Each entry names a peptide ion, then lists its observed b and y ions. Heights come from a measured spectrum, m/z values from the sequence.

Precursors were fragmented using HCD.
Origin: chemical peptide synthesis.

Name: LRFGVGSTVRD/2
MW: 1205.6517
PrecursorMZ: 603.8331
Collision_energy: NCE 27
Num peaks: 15
134.045 6 y1
270.192 22 b2
290.146 3 y2
417.261 3 b3
469.241 5 y9^2+
537.314 100 b10^2+
547.291 6 y10^2+
573.351 7 b5
577.294 5 y5
630.372 4 b6
634.315 16 y6
790.405 12 y8
818.452 8 b8
917.520 8 b9
937.474 39 y9

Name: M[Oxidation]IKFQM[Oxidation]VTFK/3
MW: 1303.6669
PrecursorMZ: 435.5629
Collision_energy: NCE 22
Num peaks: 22
147.113 16 y1
247.652 2 y4^2+
261.127 9 b2
294.181 11 y2
321.170 7 y5^2+
332.678 6 b5^2+
385.199 3 y6^2+
389.222 2 b3
395.229 43 y3
406.196 25 b6^2+
455.730 5 b7^2+
458.733 20 y7^2+
494.297 37 y4
506.254 6 b8^2+
522.781 100 y8^2+
536.290 3 b4
579.323 39 y9^2+
641.333 21 y5
664.349 7 b5
769.391 2 y6
811.384 3 b6
916.460 5 y7

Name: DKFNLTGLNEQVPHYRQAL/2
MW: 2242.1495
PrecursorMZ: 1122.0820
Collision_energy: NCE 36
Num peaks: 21
244.129 8 b2
391.198 13 b3
487.299 9 y4
505.241 6 b4
618.325 6 b5
650.362 11 y5
719.372 4 b6
776.394 2 b7
787.421 5 y6
884.474 100 y7
889.478 4 b8
983.542 10 y8
1000.521 2 y17^2+
1056.535 2 b18^2+
1111.601 10 y9
1132.563 2 b10
1240.643 6 y10
1354.686 10 y11
1467.770 3 y12
1524.792 7 y13
1625.839 3 y14

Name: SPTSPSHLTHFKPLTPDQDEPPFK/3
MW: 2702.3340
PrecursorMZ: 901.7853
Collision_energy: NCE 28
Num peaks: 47
147.113 6 y1
185.092 19 b2
286.140 10 b3
294.181 4 y2
373.172 18 b4
391.234 15 y3
488.287 100 y4
523.257 14 b10^2+
536.751 11 y9^2+
557.257 3 b6
587.275 7 y10^2+
596.791 21 b11^2+
617.329 37 y5
660.838 92 b12^2+
692.343 35 y12^2+
694.315 4 b7
709.365 9 b13^2+
732.356 4 y6
756.391 18 y13^2+
765.907 18 b14^2+
807.400 32 b8
816.431 43 b15^2+
829.925 6 y14^2+
860.415 14 y7
898.454 7 y15^2+
908.447 8 b9
922.471 10 b17^2+
948.978 6 y16^2+
975.442 5 y8
1005.520 6 y17^2+
1044.013 21 b19^2+
1045.506 18 b10
1072.495 65 y9
1074.050 4 y18^2+
1108.535 26 b20^2+
1117.566 5 y19^2+
1157.061 4 b21^2+
1166.092 33 y20^2+
1173.542 23 y10
1192.575 15 b11
1209.608 13 y21^2+
1260.132 9 y22^2+
1279.122 3 b23^2+
1286.626 6 y11
1320.670 26 b12
1383.679 74 y12
1511.774 4 y13

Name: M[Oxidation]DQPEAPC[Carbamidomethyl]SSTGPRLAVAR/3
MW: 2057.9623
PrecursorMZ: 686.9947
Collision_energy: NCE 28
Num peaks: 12
175.119 2 y1
263.070 7 b2
391.128 18 b3
557.820 1 y11^2+
637.835 1 y12^2+
686.362 48 y13^2+
688.261 1 b6
721.880 11 y14^2+
786.402 6 y15^2+
834.928 100 y16^2+
898.957 4 y17^2+
956.471 3 y18^2+

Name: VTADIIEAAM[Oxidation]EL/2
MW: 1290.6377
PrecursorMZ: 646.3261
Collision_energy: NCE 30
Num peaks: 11
132.102 81 y1
201.123 100 b2
261.145 19 y2
387.187 94 b4
408.180 87 y3
479.217 36 y4
500.271 78 b5
613.356 33 b6
742.398 39 b7
813.435 37 b8
884.472 43 b9

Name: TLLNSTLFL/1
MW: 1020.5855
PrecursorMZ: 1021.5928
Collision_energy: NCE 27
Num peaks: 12
215.139 41 b2
279.170 21 y2
328.223 40 b3
392.254 9 y3
442.266 64 b4
529.298 75 b5
580.334 12 y5
630.346 84 b6
694.377 16 y6
743.430 100 b7
807.461 23 y7
890.498 56 b8

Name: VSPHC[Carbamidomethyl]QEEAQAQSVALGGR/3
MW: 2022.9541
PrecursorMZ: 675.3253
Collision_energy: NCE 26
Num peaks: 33
175.119 2 y1
187.108 9 b2
232.140 2 y2
289.162 32 y3
394.225 5 y8^2+
402.246 25 y4
419.679 2 b7^2+
421.219 7 b4
429.743 2 y9^2+
473.283 74 y5
484.201 20 b8^2+
493.773 7 y10^2+
519.719 27 b9^2+
572.352 40 y6
581.250 5 b5
583.748 48 b10^2+
619.267 32 b11^2+
659.383 100 y7
683.296 18 b12^2+
709.309 13 b6
726.812 18 b13^2+
776.346 10 b14^2+
787.442 65 y8
811.865 5 b15^2+
838.351 9 b7
858.479 55 y9
919.434 6 y17^2+
967.394 19 b8
986.538 10 y10
1038.431 28 b9
1057.575 2 y11
1166.490 19 b10
1237.527 17 b11

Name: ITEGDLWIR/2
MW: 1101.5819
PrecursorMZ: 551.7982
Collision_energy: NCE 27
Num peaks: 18
175.119 6 y1
215.139 31 b2
288.203 7 y2
294.187 1 y4^2+
344.182 1 b3
401.203 1 b4
444.732 1 y7^2+
474.282 11 y3
495.256 13 y8^2+
516.230 2 b5
587.366 13 y4
629.314 1 b6
702.393 6 y5
759.415 45 y6
815.393 1 b7
888.457 100 y7
928.477 1 b8
989.505 57 y8

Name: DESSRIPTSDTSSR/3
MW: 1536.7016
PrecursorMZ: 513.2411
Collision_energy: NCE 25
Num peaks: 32
175.119 1 y1
225.619 1 y4^2+
245.077 21 b2
262.151 1 y2
283.132 1 y5^2+
288.125 1 b5^2+
326.648 1 y6^2+
332.109 2 b3
344.667 1 b6^2+
349.183 3 y3
393.193 2 b7^2+
419.141 1 b4
425.699 9 y8^2+
443.717 2 b8^2+
450.231 7 y4
482.241 1 y9^2+
487.233 1 b9^2+
544.746 1 b10^2+
560.291 2 y10^2+
565.258 5 y5
575.242 4 b5
603.807 12 y11^2+
647.323 100 y12^2+
652.290 11 y6
688.326 8 b6
711.845 1 y13^2+
753.337 4 y7
850.390 4 y8
886.427 1 b8
963.474 1 y9
973.458 1 b9
1088.485 1 b10